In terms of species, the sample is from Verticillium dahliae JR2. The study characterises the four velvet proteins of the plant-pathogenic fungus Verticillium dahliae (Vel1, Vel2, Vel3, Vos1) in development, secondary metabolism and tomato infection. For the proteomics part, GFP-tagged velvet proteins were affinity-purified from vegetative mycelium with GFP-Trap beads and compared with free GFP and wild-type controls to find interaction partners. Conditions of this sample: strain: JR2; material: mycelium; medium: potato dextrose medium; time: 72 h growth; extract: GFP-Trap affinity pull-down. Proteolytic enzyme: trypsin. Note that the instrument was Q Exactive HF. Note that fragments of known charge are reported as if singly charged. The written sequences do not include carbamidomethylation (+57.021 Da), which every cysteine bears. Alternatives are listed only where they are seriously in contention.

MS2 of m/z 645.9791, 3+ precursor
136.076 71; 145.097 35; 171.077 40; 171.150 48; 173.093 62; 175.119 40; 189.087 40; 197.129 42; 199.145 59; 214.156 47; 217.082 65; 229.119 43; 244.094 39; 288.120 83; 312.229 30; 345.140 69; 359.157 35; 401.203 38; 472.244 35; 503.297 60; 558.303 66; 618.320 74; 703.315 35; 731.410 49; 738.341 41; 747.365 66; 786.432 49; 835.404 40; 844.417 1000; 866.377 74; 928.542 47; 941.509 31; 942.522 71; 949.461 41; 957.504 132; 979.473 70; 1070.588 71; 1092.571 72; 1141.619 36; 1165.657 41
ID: TDQYASEALIPEDEKAR
Posterior probability: 99%
Not ruled out: n/a
Modifications: none | Calculated mass: 1934.9222 Da | Intensity explained: 62% | Cleavages seen: 10 of 16 | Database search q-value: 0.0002
What each peak is:
136.076 immonium Y
175.119 y1+
189.087 a2+
217.082 b2+
244.094 int(DQ)
288.120 int(ASE)
345.140 b3+
359.157 int(ASEA)
401.203 int(SEAL)
503.297 y4+
618.320 y5+
747.365 y6+
844.417 y7+
957.504 y8+
1070.588 y9+
1141.619 y10+